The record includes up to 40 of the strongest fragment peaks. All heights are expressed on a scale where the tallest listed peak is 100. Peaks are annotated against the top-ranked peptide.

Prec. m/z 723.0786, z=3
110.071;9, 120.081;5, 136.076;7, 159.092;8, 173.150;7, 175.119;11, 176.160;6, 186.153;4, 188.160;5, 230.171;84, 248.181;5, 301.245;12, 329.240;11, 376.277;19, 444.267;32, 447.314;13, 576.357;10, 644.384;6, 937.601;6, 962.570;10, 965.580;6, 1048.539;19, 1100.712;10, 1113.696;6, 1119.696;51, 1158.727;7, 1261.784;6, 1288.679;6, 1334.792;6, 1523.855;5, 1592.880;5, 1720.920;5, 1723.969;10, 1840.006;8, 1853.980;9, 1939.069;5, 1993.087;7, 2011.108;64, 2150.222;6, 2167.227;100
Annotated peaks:
159.092  imm(W)
230.171  whole tag
301.245  a(1)
329.240  b(1)
376.277  y(1)
444.267  b(2)
447.314  y(2)
576.357  y(3)
644.384  b(4)
1048.539  b(8)
1119.696  y(5)
1523.855  y(9)
1592.880  y(10)-H2O
1720.920  b(11)
1723.969  y(11)
2167.227  p
First choice: [TMT6plex]-VDLSTSTDWK[TMT6plex]EAK[TMT6plex]
Est. probability: 99%
Modifications: a TMT 6/10/11-plex tag on the N-terminus, a TMT 6/10/11-plex tag on K10 and a TMT 6/10/11-plex tag on K13
Formula: C88[13C]12H162N19[15N]3O30
Theoretical neutral mass: 2166.2141 Da
Mass error: -0.1 ppm
Explained intensity: 64%
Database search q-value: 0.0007
Precursor neutral mass: 2166.214 Da

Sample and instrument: The biological source of the sample is Homo sapiens. Experimental condition: strain: iPSC line with NKX2-1 GFP and SFTPC tdTomato reporters; material: iPSC-derived alveolar epithelial type 2 cells; genotype: doxycycline-inducible KRAS G12D in AAVS1; extract: whole proteome; tmt mix: doxycycline vs vehicle. The digesting enzyme was trypsin. Mass spectrometer: Q Exactive HF-X. Where isotope peaks gave a fragment's charge, it was converted to its singly charged m/z.